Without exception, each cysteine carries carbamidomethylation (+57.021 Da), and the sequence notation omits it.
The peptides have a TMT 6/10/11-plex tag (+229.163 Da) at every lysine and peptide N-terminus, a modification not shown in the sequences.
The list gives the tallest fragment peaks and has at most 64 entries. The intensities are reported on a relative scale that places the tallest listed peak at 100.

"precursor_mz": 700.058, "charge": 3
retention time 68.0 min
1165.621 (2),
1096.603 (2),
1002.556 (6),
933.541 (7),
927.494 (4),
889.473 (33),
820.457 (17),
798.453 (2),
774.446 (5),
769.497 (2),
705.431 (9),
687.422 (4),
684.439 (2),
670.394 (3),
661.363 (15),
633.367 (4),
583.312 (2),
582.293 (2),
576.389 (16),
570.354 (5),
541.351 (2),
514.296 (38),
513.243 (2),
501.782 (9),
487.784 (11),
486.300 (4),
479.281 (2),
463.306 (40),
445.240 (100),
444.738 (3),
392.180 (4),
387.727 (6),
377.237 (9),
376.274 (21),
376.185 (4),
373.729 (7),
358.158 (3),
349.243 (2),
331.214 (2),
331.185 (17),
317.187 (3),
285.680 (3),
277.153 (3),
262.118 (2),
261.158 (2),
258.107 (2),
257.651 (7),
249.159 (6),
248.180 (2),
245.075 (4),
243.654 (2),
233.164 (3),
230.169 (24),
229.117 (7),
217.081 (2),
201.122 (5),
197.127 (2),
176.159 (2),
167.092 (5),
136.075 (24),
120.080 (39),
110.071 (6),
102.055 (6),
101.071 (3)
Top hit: FHFIDIYLDELSK
Assignment confidence: almost certain
PTMs: only the fixed ones
Formula: C95[13C]8H154N18[15N]2O26
Matched intensity: 88%
Cleavages seen: 12 of 12
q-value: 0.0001
Species: Homo sapiens
Measured neutral mass: 2097.152 Da
Stretches of unproven order: none
Labelled peaks:
y1 376.274
y2 463.306
y3 576.389
y4 705.431
y5 820.457
y6 933.541
y7 1096.603
b1 377.237
b2 514.296
b2++ 257.651
b3 661.363
b3++ 331.185
b4 774.446
b4++ 387.727
b5 889.473
b5++ 445.240
b6 1002.556
b6++ 501.782
b7 1165.621
b7++ 583.312
y4-H2O 687.422
a1 349.243
a2 486.300
a3 633.367
internal LS 201.122
internal DE-CO 217.081
internal ID 229.117
internal FI-CO 233.164
internal DE 245.075
internal IY-CO 249.159
internal FI 261.158
internal IY 277.153
internal LDE 358.158
internal FID 376.185
internal DIY 392.180
internal HFID 513.243
imm(E) 102.055
imm(H) 110.071
imm(F) 120.080
imm(Y) 136.075
cleaved tag 230.169

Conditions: The sample analysed here came from Homo sapiens. Sample conditions: strain: A549; material: cells; time: 3 days after transfection; medium: DMEM with 10% fetal calf serum; mixed conditions: siControl and siKMT9alpha knock-down, 4 replicates each. Peptides were produced with trypsin as the protease. The instrument was Q Exactive, and the fragmentation method was HCD.